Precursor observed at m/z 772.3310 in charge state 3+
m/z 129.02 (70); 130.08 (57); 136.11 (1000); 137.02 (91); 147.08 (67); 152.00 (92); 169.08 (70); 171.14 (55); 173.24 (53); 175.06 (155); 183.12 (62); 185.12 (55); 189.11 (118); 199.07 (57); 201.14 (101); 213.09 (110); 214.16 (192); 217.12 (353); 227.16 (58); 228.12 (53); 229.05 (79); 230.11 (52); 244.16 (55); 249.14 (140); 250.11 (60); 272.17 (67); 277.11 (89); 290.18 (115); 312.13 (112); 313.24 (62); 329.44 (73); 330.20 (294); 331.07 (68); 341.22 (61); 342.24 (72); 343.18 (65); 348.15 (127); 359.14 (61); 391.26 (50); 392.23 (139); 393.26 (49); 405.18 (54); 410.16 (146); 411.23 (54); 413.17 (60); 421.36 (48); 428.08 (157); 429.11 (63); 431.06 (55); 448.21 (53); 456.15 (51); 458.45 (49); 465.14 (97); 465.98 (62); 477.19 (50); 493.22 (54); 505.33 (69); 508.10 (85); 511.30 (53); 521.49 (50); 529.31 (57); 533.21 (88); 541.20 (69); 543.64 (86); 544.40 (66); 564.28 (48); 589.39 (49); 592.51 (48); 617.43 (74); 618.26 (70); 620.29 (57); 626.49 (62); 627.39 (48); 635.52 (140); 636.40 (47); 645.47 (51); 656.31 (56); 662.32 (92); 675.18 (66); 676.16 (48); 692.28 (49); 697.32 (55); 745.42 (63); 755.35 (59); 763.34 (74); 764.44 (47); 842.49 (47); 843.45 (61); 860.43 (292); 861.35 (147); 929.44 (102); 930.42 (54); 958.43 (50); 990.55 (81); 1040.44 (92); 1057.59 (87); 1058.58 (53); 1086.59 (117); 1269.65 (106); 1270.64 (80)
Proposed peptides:
1. SELYLDLNPDQS(+79.97)PTEQDDR	firm, 98%
Elemental formula: C93H144N25O42P
Calculated mass: 2313.9638 Da
Error: +3.2 ppm
From protein: Formin-1 (Fmn1, Q05860)
Protein positions: 676-694
Protein's organism: Mus musculus
Labelled peaks: imm Y (136.11); y(1) (175.06); a(2) (189.11); b(2)-H2O (199.07); b(2) (217.12); y(2)-H2O (272.17); y(2) (290.18); b(3)-H2O (312.13); b(3) (330.20); y(3) (405.18); b(4) (493.22); y(9)-H3PO4²⁺ (529.31); y(4) (533.21); y(11)-H3PO4²⁺ or y(10)²⁺ (635.52); y(5) (662.32); y(12)-H3PO4²⁺ (692.28); y(6) (763.34); y(6) M+1 (764.44); y(7) (860.43); y(7) M+1 (861.35); y(8)-H3PO4 (929.44); y(11)-H3PO4 (1269.65); y(11)-H3PO4 M+1 (1270.64)

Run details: Taxonomy: Mus musculus. Mass spectrometer: Orbitrap Fusion Lumos. Fragment masses are of low resolution, good to about 0.5 m/z.